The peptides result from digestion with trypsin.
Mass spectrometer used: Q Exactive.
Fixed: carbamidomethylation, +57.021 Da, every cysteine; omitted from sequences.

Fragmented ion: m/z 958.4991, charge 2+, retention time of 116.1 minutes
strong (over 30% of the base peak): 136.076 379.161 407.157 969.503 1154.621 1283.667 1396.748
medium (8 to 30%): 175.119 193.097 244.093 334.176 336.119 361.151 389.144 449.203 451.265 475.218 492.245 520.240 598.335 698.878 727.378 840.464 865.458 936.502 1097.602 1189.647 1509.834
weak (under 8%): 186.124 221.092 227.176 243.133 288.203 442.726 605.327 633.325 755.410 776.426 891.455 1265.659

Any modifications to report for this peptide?
No, there is none to report.

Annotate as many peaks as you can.
175.119 y1 +R; 288.203 y2 +L; 451.265 y3 +Y; 598.335 y4 +F; 727.378 y5 +E; 840.464 y6 +L; 969.503 y7 +E; 1097.602 y8 +K; 1154.621 y9 +G; 1283.667 y10 +E; 1396.748 y11 +L; 698.878 y11 2+; 1509.834 y12 +I; 865.458 y14 2+ +GY; 244.093 b3 +ADG; 407.157 b4 +Y; 520.240 b5 +I; 633.325 b6 +L; 1265.659 y10-H2O; 389.144 b4-H2O; 379.161 a4; 492.245 a5; 605.327 a6; 186.124 int(GK); 193.097 int(GY-CO); 221.092 int(GY); 227.176 int(IL); 243.133 int(LE); 334.176 int(GYI); 336.119 int(DGY); 449.203 int(DGYI); 136.076 Y immonium

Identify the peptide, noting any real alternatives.
1. ADGYILEGKELEFYLR (confidence 90%)

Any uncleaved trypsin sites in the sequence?
1 skipped, after K9.

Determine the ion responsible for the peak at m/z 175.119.
m/z: 175.119 | Ion: y1 | Description: the last residue (R), charge 1+

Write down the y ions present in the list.
y1, y2, y3, y4, y5, y6, y7, y8, y9, y10, y11, y12 and y14.

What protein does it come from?
40S ribosomal protein S8 (rps8a, A0A8C4IZ22), residues 188 to 203.